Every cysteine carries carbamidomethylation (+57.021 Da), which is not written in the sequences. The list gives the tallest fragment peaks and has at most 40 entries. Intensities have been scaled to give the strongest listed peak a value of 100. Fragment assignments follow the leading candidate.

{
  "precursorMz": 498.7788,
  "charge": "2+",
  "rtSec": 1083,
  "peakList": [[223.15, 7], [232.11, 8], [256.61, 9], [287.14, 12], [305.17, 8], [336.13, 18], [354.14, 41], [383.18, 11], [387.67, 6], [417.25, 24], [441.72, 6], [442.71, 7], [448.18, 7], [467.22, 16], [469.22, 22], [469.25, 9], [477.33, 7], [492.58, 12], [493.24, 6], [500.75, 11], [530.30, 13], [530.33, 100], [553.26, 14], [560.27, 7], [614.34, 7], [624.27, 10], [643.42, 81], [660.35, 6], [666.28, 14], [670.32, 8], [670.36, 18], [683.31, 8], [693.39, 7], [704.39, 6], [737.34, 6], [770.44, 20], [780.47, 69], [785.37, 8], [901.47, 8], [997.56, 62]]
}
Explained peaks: 417.25 is y_3 +IER, 530.33 is y_4 +L, 643.42 is y_5 +I, 780.47 is y_6 +H, 354.14 is b_3 +SEH, 467.22 is b_4 +I, 693.39 is b_6 +LI, 287.14 is y_2-NH3, 336.13 is b_3-H2O
Putative IDs:
  SEHILIER 0.99
Modified residues: none; Elemental formula: C43H73N13O14; Theoretical neutral mass: 995.5400 Da; Precursor mass error: +3.1 ppm; Share of listed intensity explained: 51%; Backbone bonds with an ion: 5 of 7; Organism: Brucella abortus; Order not fixed by the main ion series: S1-E2, E7-R8

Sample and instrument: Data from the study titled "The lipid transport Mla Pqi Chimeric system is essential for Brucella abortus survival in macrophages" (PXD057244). Sample origin: Brucella abortus. Conditions of this sample: material: cell lysate; extract: Strep-tag affinity pull-down of MpcA (MagStrep XT beads). The protease here was trypsin. Spectrometer: timsTOF Pro.